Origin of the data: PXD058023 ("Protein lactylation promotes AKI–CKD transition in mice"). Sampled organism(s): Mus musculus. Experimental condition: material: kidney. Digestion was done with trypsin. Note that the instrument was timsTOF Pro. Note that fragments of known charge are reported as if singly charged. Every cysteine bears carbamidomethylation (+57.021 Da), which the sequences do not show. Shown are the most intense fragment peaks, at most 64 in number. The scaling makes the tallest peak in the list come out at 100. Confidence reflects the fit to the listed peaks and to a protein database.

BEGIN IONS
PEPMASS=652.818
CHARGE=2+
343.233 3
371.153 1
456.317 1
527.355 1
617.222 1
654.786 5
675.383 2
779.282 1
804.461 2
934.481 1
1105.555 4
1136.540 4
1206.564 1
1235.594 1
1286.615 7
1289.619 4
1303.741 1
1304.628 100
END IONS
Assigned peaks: b4 371.15, y4 675.38, y6 934.48, y8 1136.54, parent 1304.63
Candidate: PASDQMK[hydroxyisobutyryl]QWK, 0.35